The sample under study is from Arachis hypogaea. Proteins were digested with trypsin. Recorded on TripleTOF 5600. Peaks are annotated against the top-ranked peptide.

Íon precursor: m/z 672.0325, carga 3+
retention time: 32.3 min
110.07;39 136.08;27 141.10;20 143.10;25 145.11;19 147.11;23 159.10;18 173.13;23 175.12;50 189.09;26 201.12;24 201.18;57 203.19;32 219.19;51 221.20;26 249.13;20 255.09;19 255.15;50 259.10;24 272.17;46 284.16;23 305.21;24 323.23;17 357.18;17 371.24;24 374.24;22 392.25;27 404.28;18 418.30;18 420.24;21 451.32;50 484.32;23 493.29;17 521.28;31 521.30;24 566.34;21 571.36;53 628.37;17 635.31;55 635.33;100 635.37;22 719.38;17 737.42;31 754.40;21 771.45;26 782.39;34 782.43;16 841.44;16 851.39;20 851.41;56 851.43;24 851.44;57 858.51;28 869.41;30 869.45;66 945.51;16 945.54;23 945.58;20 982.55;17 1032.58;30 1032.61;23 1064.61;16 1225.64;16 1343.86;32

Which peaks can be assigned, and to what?
- 175.12: y1+ +R
- 272.17: y2+ +P
- 371.24: y3+ +V
- 484.32: y4+ +I
- 571.36: y5+ +S
- 858.51: y8+ +SVT
- 945.54: y9+ +S
- 1032.58: y10+ +S
- 392.25: b1+ +[iTRAQ8plex]-S
- 521.30: b2+ +E
- 635.33: b3+ +N
- 782.39: b4+ +F
- 869.45: b5+ +S
- 255.15: y2-NH3+
- 851.41: b5-H2O+
- 1225.64: b9-H2O+
- 493.29: a2+
- 841.44: a5+

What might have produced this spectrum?
[iTRAQ8plex]-SENFSLSSSVTSIVPR
Confidence in the match: very strong

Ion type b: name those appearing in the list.
b1, b2, b3, b4 and b5.

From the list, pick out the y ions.
y1, y2, y3, y4, y5, y8, y9 and y10.

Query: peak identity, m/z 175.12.
The annotation at m/z 175.12 is y1+, which stands for the last residue (R), charge 1+.